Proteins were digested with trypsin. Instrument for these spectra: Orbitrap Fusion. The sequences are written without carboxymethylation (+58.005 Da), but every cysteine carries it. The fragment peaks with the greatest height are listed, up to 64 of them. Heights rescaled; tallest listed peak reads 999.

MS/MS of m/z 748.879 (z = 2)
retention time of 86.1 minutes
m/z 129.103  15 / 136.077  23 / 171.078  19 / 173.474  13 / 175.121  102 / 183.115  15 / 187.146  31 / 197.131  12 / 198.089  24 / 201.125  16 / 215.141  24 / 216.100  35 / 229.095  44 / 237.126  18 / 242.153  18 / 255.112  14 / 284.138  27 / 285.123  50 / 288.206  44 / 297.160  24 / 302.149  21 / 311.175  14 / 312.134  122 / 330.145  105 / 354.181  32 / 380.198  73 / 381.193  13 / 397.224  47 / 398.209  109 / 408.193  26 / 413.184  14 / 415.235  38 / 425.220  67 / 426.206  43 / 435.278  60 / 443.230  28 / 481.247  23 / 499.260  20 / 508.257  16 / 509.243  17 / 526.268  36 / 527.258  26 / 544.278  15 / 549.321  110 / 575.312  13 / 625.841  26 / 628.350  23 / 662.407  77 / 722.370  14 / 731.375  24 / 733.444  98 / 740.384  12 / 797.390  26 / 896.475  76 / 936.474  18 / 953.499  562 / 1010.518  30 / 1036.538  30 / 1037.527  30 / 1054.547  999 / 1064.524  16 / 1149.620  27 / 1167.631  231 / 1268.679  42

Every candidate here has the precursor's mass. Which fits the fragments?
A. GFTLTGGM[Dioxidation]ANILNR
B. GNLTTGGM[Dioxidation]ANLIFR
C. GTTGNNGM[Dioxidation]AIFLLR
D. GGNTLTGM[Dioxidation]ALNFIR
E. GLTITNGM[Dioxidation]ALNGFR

D fits best.

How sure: fairly confident
Peak assignments: {"175.121": "y1", "187.146": "internal-TL-CO", "197.131": "internal-TL-H2O", "198.089": "internal-NT-H2O", "215.141": "internal-TL", "216.100": "internal-NT", "229.095": "b3", "288.206": "y2", "302.149": "a4", "312.134": "b4-H2O", "330.145": "b4", "415.235": "a5", "425.220": "b5-H2O", "426.206": "b5-NH3", "435.278": "y3", "443.230": "b5", "526.268": "b6-H2O", "527.258": "b6-NH3", "544.278": "b6", "549.321": "y4", "575.312": "y10-H2O++", "625.841": "y11-H2O++", "662.407": "y5", "733.444": "y6", "896.475": "y7", "936.474": "y8-NH3", "953.499": "y8", "1036.538": "y9-H2O", "1037.527": "y9-NH3", "1054.547": "y9", "1149.620": "y10-H2O", "1167.631": "y10", "1268.679": "y11"}